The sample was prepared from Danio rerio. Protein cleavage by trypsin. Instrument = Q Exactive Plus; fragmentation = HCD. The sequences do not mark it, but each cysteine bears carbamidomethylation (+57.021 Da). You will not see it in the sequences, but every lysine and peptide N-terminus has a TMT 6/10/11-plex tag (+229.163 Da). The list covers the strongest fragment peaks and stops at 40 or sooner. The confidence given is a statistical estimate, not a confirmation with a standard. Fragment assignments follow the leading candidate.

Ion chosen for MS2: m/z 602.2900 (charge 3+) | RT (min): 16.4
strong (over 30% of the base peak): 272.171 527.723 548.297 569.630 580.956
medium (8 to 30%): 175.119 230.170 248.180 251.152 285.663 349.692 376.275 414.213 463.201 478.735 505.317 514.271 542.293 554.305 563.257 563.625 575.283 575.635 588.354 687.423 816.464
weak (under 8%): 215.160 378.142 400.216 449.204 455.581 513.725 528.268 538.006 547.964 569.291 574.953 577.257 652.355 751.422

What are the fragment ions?
precursor-H3PO4+++ 569.630
precursor-CH4SO+++ 580.956
b6++ 527.723
y3-CH4SO+ 588.354
b3-H3PO4++ 285.663
b5++ 463.201
y2+ 505.317
b2++ 251.152
b4-H3PO4++ 349.692
b6-H3PO4++ 478.735
y1+ 376.275
intact tag 230.170
y4-CH4SO+ 687.423
b5-H3PO4++ 414.213
y5-CH4SO+ 816.464
y3+ 652.355
b7++ 577.257
y4+ 751.422
b7-H3PO4++ 528.268
y7++ 569.291

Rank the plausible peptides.
RDS[Phospho]QEEVM[Oxidation]EK (confidence 0.99)

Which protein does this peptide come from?
BCL2 interacting protein 3 like b (bnip3lb, Q58EQ7), residues 112 to 121.

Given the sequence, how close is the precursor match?
Calculated m/z: 602.2899; error: +0.1 ppm.